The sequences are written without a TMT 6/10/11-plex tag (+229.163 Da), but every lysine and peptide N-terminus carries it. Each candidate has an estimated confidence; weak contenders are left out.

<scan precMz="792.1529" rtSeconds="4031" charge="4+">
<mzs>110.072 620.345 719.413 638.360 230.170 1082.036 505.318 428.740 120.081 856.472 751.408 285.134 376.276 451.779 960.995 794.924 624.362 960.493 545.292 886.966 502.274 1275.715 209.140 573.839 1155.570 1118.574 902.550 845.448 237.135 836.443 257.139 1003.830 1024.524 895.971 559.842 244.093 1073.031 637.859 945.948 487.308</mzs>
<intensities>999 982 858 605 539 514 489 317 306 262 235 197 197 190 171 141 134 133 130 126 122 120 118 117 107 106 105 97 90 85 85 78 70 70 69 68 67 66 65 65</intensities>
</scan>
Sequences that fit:
1) WEKPFEPESTTEQDFHVDEK | confident
Modifications: only the fixed ones
Formula: C135[13C]12H216N29[15N]3O45
Monoisotopic mass: 3164.5911 Da
Mass error: -2.7 ppm
Neutral mass: 3164.582 Da
Interpreted peaks:
110.072	Imm-H
120.081	Imm-F
209.140	HV-CO internal
230.170	whole tag
237.135	HV internal
244.093	QD internal
257.139	FH-CO internal
285.134	FH internal
376.276	y1
428.740	y5^2
451.779	b3^2
487.308	y2-H2O
502.274	y6^2
505.318	y2
545.292	b2
573.839	b5^2
620.345	y3
638.360	b6^2
719.413	y4
751.408	b8^2
794.924	b9^2
836.443	b10-H2O^2
845.448	b10^2
856.472	y5
886.966	b11-H2O^2
895.971	b11^2
902.550	b3
945.948	y14^2
960.493	b12^2
960.995	b12^2 13C
1024.524	b13^2
1073.031	b14-H2O^2
1082.036	b14^2
1118.574	y7
1155.570	b15^2
1275.715	b6

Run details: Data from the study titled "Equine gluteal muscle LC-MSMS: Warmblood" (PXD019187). Taxonomy: Equus caballus. Experimental condition: strain: Warmblood; material: gluteus medius muscle; mixed groups: myofibrillar myopathy and control horses in one TMT10 set; extract: RIPA buffer protein extract, tryptic peptides. The proteins were cleaved with trypsin. Instrument of acquisition: Q Exactive HF.